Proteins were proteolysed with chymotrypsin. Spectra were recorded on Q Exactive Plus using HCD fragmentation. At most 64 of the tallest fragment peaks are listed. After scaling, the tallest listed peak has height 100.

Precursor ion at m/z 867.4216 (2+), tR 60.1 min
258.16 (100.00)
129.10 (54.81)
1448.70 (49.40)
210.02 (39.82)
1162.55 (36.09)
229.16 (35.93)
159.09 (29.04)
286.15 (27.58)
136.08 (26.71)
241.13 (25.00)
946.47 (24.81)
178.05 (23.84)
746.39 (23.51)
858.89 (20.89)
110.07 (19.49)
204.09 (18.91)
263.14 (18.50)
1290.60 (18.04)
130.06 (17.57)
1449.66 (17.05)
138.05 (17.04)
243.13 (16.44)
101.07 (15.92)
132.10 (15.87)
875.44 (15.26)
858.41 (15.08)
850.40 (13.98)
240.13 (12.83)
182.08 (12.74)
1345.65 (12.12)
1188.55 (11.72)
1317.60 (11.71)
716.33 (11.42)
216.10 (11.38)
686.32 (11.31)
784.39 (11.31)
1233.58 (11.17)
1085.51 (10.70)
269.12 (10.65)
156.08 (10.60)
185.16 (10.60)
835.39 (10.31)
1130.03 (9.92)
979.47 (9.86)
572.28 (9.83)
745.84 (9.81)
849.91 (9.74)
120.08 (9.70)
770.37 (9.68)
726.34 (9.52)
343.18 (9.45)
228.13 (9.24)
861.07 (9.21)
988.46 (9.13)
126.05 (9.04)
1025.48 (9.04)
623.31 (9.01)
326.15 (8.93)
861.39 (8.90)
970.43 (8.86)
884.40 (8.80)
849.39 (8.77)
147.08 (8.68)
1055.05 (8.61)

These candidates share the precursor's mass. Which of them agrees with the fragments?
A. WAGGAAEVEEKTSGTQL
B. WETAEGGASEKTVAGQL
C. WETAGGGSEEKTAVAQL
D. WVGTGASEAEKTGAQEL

WVGTGASEAEKTGAQEL, labeled D. The matched b and y ions number 1 for A, 1 for B, 1 for C and 12 for D.

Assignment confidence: secure
Annotation: 132.10 is y(1), 746.39 is y(7), 875.44 is y(8), 946.47 is y(9), 1162.55 is y(11), 1233.58 is y(12), 1290.60 is y(13), 1448.70 is y(15), 286.15 is b(2), 343.18 is b(3), 572.28 is b(6), 1345.65 is b(14), 243.13 is y(2)-H2O, 716.33 is y(15)-NH3²⁺, 970.43 is b(10)-H2O, 258.16 is a(2), 858.41 is parent-H2O²⁺, 858.89 is parent-NH3²⁺, 216.10 is internal-GTG, 101.07 is immonium Q, 159.09 is immonium W